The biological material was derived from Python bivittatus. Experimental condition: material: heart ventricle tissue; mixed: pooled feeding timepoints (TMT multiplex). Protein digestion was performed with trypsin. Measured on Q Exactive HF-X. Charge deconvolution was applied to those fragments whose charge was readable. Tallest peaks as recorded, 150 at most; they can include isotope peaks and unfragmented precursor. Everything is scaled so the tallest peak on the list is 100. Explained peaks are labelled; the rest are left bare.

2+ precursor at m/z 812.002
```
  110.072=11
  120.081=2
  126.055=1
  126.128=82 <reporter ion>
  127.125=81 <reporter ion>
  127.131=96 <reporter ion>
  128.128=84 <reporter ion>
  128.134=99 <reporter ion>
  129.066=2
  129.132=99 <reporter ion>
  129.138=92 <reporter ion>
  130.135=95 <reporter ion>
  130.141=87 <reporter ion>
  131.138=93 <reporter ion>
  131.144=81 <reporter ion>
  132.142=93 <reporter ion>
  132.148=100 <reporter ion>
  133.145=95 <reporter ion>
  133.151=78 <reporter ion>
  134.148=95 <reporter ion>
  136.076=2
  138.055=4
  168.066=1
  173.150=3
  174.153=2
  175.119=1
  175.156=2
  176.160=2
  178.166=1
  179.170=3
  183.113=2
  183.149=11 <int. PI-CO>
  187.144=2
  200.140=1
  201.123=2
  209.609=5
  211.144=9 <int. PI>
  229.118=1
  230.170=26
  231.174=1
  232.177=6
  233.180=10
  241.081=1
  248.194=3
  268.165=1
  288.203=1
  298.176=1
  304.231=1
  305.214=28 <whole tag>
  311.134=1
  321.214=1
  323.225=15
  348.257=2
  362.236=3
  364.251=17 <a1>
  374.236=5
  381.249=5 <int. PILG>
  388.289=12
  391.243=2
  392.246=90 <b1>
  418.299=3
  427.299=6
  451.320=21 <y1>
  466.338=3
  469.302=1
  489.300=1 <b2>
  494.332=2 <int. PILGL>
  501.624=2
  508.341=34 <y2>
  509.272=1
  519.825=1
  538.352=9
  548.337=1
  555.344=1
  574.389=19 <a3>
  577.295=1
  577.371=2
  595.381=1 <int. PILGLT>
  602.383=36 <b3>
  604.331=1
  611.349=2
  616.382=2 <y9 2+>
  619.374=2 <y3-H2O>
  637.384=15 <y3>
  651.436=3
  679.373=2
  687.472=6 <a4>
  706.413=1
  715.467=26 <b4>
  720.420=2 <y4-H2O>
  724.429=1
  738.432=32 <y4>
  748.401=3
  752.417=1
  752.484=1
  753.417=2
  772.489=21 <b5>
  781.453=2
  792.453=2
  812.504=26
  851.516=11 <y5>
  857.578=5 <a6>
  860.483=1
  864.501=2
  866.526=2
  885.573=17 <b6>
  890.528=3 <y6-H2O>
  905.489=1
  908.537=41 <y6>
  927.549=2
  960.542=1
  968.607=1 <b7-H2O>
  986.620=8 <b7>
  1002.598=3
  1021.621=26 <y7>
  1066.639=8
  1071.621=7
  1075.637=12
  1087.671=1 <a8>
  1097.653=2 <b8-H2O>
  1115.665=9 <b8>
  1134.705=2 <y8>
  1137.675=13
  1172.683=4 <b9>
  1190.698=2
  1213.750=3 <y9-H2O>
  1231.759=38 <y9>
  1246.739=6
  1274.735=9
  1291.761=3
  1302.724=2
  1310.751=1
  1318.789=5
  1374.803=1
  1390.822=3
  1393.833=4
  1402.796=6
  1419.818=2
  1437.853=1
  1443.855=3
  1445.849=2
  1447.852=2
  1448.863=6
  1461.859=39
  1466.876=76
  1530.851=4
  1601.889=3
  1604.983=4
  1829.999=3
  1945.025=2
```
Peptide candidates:
  (+304.21)-SPILGLTEGK(+304.21): 99%
Mods: a TMTpro tag on the N-terminus and a TMTpro tag on K10
Calculated monoisotopic mass: 1621.9900 Da
Intensity explained: 81%
From protein: Myomesin-3 (MYOM3, A0A9F2N3M7)
Residues: 413-422
Species: Python bivittatus
Measured neutral mass: 1621.989 Da
Order not fixed by the main ion series: none